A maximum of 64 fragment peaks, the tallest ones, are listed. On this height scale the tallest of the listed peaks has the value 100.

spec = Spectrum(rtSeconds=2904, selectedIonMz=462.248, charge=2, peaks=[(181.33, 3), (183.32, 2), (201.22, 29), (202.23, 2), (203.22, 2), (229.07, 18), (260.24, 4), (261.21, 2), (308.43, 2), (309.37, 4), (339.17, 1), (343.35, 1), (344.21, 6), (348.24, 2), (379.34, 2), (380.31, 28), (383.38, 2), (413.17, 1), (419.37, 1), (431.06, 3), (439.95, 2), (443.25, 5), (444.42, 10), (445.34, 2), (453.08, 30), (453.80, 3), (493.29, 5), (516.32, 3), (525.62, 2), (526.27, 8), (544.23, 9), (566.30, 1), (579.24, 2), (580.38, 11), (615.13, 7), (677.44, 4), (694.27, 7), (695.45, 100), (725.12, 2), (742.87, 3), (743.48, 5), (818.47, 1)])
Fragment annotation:
y1+: 181.33
y2+: 309.37
y3+: 380.31
y4+: 493.29
y5+: 580.38
y6+: 695.45
y6++: 348.24
b2+: 229.07
b3+: 344.21
b4+: 431.06
b5+: 544.23
b6+: 615.13
b7+: 743.48
y6-H2O+: 677.44
b5-H2O+: 526.27
a2+: 201.22
a5+: 516.32
precursor-H2O++: 453.08
Call: DIDSLAQR[Label:13C(6)]
Certainty: 0.99
Formula: C31[13C]6H64N12O15 | Calculated mass: 922.4815 Da | Bond coverage: 6 of 7 | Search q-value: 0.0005 | Protein match: Protein ERGIC-53 (Lman1, Q9D0F3) | Organism: Mus musculus | Neutral mass: 922.481 Da | Residues the ladder does not order: D1-I2

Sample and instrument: The analysed material came from Mus musculus. The sample: strain: TtT/GF; material: cultured cells; silac mix: vehicle (light) and SB431542 TGFβ receptor I inhibitor (heavy); fraction: fraction 1. The peptides come from proteins digested with trypsin. Tandem mass spectra were obtained on LTQ Orbitrap. Expect fragment mass errors of up to 0.5 m/z.